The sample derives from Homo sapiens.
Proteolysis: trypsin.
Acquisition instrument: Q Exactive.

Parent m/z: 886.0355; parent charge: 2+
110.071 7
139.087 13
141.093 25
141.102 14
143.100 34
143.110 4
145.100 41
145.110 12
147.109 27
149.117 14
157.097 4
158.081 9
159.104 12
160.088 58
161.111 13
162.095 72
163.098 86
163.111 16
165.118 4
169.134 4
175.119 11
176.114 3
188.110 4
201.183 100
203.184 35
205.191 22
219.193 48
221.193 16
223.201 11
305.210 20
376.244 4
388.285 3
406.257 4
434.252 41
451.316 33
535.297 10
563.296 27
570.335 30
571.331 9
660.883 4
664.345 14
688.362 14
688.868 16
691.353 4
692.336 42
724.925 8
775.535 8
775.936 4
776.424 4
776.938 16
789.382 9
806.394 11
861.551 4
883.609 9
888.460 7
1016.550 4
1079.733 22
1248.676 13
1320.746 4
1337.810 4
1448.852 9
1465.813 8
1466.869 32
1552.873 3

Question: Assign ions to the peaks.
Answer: whole tag at 305.210 | a1+ at 406.257 | b1+ at 434.252 | y1+ at 451.316 | a2+ at 535.297 | b2+ at 563.296 | b6++ at 660.883 | a3+ at 664.345 | b3+ at 692.336 | b4+ at 789.382 | y2+ at 883.609 | b5+ at 888.460 | y4+ at 1079.733 | b6+ at 1320.746 | y6+ at 1337.810

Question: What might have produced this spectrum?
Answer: [iTRAQ8plex]-EEEPVK[iTRAQ8plex]K[iTRAQ8plex]
Reliability: 0.99

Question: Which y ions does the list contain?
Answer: y1, y2, y4 and y6.

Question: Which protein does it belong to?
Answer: Heterogeneous nuclear ribonucleoprotein D0 (HNRNPD, Q14103), residues 232 to 238; it is shared, with other genes numbering 3.

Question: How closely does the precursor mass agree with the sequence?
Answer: m/z calculated: 886.0400. Resulting error: -5.1 ppm.